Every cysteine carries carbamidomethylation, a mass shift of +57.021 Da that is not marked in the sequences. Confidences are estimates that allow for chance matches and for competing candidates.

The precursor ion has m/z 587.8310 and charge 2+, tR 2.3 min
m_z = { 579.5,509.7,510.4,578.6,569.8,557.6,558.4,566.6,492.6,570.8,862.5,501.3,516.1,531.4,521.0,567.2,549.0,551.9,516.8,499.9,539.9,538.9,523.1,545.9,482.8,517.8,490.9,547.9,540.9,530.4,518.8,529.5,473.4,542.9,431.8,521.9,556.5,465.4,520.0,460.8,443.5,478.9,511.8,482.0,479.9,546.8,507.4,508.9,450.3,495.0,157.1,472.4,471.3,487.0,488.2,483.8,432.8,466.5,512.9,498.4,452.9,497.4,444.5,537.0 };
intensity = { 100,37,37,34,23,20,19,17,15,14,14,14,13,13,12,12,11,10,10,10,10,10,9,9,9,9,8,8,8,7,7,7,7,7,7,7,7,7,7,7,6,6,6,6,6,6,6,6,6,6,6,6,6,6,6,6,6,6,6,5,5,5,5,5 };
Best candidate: RPPGGGRPQPR
Match confidence: high, 98%
Modified residues: none
Precursor error: -0.4 ppm
Bonds covered: 3 of 10
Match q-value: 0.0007
Precursor neutral mass: 1173.647 Da
Fragment assignments:
  509.7 y10^2+
  578.6 parent-18^2+
  465.4 b5
  157.1 y1-18
  497.4 y4

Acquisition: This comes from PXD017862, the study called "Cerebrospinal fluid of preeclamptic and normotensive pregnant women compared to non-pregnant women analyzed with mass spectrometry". Sample from Homo sapiens. Sample details: material: cerebrospinal fluid; clinical group: preeclampsia. Peptides were produced with trypsin as the protease. Data were collected on Orbitrap Fusion Lumos. Fragment masses are of low resolution, good to about 0.5 m/z.